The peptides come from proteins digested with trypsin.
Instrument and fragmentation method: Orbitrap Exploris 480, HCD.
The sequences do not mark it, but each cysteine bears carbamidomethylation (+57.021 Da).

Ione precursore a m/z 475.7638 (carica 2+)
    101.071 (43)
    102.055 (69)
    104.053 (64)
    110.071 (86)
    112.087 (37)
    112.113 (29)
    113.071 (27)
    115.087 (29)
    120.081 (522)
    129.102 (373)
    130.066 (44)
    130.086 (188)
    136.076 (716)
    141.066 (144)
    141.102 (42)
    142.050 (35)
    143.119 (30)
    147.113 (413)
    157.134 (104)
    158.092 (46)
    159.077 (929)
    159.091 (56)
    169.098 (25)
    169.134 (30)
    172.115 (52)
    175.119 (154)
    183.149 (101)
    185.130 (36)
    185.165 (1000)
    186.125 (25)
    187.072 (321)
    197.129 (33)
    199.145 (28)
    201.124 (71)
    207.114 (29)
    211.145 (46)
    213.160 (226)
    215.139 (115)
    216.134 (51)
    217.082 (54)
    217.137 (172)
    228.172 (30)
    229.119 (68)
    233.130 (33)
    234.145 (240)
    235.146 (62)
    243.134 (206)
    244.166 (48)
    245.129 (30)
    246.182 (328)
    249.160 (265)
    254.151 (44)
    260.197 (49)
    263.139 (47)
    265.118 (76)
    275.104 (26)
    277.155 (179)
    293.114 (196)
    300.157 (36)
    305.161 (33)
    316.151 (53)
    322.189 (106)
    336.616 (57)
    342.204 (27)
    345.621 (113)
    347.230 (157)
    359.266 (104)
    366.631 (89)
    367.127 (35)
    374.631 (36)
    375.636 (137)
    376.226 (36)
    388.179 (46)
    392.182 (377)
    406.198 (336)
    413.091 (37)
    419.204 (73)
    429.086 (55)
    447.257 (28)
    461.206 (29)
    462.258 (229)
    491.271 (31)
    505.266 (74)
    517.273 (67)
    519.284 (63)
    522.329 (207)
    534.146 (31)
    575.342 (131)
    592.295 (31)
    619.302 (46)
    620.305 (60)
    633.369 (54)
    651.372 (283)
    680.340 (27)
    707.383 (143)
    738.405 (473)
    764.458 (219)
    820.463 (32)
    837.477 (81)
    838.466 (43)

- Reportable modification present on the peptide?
  No.

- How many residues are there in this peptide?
  It has 8 residues.

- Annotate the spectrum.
  147.113 → y1
246.182 → y2
359.266 → y3
522.329 → y4
651.372 → y5
764.458 → y6
187.072 → b2
300.157 → b3
129.102 → y1-H2O
130.086 → y1-NH3
228.172 → y2-H2O
159.077 → a2
376.226 → YIV internal
406.198 → LEY internal
505.266 → EYIV internal
519.284 → LEYI internal
102.055 → Imm-E
136.076 → Imm-Y

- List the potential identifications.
  DALEYIVK
Confidence: 0.99

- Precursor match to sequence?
  The theoretical value, m/z 475.7633, yields a relative error of +1.0 ppm.